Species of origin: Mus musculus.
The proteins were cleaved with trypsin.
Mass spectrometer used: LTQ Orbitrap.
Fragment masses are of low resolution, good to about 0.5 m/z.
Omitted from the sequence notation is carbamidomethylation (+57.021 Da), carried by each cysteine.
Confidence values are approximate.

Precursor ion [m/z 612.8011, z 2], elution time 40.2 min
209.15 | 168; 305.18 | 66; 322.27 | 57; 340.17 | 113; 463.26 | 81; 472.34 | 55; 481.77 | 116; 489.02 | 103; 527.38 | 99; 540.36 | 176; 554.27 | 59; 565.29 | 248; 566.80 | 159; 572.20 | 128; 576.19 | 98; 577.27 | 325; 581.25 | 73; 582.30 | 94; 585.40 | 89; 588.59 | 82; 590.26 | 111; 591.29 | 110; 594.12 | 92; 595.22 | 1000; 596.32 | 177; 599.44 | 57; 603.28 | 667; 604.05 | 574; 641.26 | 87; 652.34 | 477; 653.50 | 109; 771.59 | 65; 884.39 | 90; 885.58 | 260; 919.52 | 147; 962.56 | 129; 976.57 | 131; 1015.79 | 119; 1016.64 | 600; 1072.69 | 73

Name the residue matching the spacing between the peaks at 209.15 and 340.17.
The observed gap, 131.02, agrees with the residue mass of methionine (M), 131.04.

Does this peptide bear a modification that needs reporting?
Yes: a heavy SILAC label on K11.

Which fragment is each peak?
* 472.34 = y_4+
* 585.40 = y_5+ +L
* 771.59 = y_7+ +SV
* 885.58 = y_8+ +N
* 1016.64 = y_9+ +M
* 577.27 = y_10++ +H
* 209.15 = b_2+ +AH
* 340.17 = b_3+ +M
* 884.39 = b_8+
* 1072.69 = b_10+ +GM
* 322.27 = b_3-H2O+

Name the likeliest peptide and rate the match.
AHMNSVLMGMK(+6)
Estimated confidence: almost certain, 99%
Competing matches: none

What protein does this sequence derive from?
Charged multivesicular body protein 3 (Chmp3, Q9CQ10), residues 82 to 92.